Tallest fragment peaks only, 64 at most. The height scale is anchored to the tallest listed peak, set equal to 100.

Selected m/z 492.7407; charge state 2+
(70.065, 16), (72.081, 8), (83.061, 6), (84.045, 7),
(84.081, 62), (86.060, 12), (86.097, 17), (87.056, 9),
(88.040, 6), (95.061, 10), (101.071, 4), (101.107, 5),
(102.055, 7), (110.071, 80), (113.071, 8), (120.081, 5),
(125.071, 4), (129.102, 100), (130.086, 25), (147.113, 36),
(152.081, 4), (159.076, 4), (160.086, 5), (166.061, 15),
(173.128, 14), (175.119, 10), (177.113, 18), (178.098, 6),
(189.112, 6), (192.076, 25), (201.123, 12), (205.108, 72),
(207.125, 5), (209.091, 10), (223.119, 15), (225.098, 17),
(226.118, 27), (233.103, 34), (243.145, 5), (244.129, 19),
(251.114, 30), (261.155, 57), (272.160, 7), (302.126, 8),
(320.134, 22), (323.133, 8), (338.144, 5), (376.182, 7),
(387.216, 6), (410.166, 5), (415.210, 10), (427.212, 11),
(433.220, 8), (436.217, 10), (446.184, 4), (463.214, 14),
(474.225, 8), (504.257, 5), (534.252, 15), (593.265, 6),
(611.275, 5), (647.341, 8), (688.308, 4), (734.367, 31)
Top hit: [Acetyl]-AHSIASDNK
Confidence: 0.90
Alternatives: none in contention
Molecular formula: C40H65N13O16; Matched intensity: 70%; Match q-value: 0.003; Organism: Saccharomyces cerevisiae; Precursor neutral mass: 983.467 Da; Stretches of unproven order: none
Identified fragments:
  129.102 y1-H2O+
  110.071 immonium H
  84.081 immonium K-NH3
  261.155 y2+
  147.113 y1+
  233.103 b2-H2O+
  734.367 y7+
  251.114 b2+
  226.118 b4++
  130.086 y1-NH3+
  320.134 b3-H2O+
  244.129 y2-NH3+
  86.097 immonium L/I
  225.098 internal HS
  223.119 a2+
  534.252 y5+
  463.214 y4+
  173.128 internal SI-CO
  86.060 a1+
  201.123 internal SI
  427.212 y8-H2O++
  436.217 y8++
  87.056 immonium N
  647.341 y6+
  433.220 b4-H2O+
  272.160 internal SIA
  376.182 y3+
  88.040 immonium D
  338.144 b3+
  504.257 b5-H2O+
  101.107 immonium K
  243.145 y2-H2O+
  159.076 internal AS
  446.184 y4-NH3+

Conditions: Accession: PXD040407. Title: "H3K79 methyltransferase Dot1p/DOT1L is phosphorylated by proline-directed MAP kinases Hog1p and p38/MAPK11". organism=Saccharomyces cerevisiae. Conditions of this sample: material: purified Dot1p protein (gel band). Protease: trypsin. The measurements were made on Q Exactive HF.